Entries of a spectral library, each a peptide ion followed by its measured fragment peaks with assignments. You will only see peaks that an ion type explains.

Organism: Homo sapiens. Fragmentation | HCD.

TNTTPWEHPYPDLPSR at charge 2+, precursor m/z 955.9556
175.119 <0.07> "y1"
216.097 <0.16> "b2"
284.138 <0.06> "internal PW"
299.135 <0.10> "b3-H2O"
317.145 <0.07> "b3"
342.176 <0.14> "y3-NH3"
359.203 <0.21> "y3"
400.180 <0.12> "b4-H2O"
413.180 <0.12> "internal PWE"
472.287 <0.97> "y4"
532.264 <0.12> "y9-H2O++"
550.239 <0.11> "internal PWEH"
684.367 <0.34> "y6"
747.359 <0.50> "y12++"
848.413 <0.14> "y14++"
939.432 <0.06> "a8"
944.481 <1.00> "y8"
947.444 <0.22> "p-NH3++"
949.412 <0.07> "b8-H2O"
967.418 <0.20> "b8"
1081.531 <0.34> "y9"
1439.617 <0.14> "b12"
1440.617 <0.14> "b12 M+1"
1493.719 <0.33> "y12"
1494.712 <0.35> "y12 M+1"
ID confidence: 99%

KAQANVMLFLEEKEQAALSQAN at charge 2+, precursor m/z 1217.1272
200.103 <0.20> "internal AQ"
216.098 <0.25> "internal SQ"
287.136 <0.22> "internal SQA"
314.145 <0.17> "y3-H2O"
328.196 <0.19> "b3"
399.234 <0.17> "b4"
496.249 <0.32> "b5-NH3"
584.352 <0.26> "a6"
595.320 <0.25> "b6-NH3"
612.347 <0.48> "b6"
726.362 <0.17> "b7-NH3"
839.446 <0.23> "b8-NH3"
856.469 <0.83> "b8"
951.491 <0.19> "b17++"
1003.536 <0.62> "b9"
1008.034 <0.27> "b18++"
1042.536 <0.18> "y10-NH3"
1059.530 <0.23> "y10"
1115.586 <0.25> "b20++"
1116.617 <0.59> "b10"
1142.588 <0.18> "b21-NH3++"
1151.103 <0.31> "b21++"
1188.585 <0.18> "y11"
1208.618 <1.00> "p-NH3++"
1245.657 <0.32> "b11"
1317.605 <0.23> "y12"
1374.709 <0.39> "b12"
1502.810 <0.17> "b13"
1577.789 <0.24> "y14"
1821.909 <0.18> "y16"
1902.967 <0.18> "y17-H2O"
ID confidence: 99%